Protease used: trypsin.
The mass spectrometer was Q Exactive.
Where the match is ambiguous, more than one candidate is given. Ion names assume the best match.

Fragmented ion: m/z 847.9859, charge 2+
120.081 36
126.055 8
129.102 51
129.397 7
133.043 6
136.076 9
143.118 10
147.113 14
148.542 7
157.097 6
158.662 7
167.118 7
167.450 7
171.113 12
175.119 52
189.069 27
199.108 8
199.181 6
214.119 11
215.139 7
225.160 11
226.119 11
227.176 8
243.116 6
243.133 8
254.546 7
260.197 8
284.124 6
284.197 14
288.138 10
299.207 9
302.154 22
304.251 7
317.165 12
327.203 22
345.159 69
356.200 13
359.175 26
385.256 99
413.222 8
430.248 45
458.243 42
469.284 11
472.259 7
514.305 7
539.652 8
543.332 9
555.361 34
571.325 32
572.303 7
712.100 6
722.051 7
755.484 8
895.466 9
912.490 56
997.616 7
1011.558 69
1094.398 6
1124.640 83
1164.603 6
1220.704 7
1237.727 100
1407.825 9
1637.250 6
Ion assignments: 129.10 = a2; 143.12 = int. GI-CO; 157.10 = b2; 171.11 = int. GI; 175.12 = y1; 189.07 = int. MG; 199.18 = int. II-CO; 214.12 = int. VN; 227.18 = int. II; 284.20 = int. GII; 288.14 = b3; 302.15 = int. MGI; 317.17 = a4; 327.20 = int. IVN; 345.16 = b4; 385.26 = y3; 430.25 = a5; 458.24 = b5; 543.33 = a6; 555.36 = y5; 571.33 = b6; 895.47 = y8-NH3; 912.49 = y8; 1011.56 = b10; 1124.64 = y10; 1220.70 = y11-NH3; 1237.73 = y11; 1407.83 = y13
Putative peptide: GVMGIIIVNNEGIPIR [99%]
Modified residues: none | Molecular formula: C75H131N21O21S | Calculated monoisotopic mass: 1693.9549 Da | Matched intensity: 74% | Bond coverage: 10 of 15 | Precursor neutral mass: 1693.957 Da | Residues the ladder does not order: G1-V2, I7-V8, G12-I13, P14-I15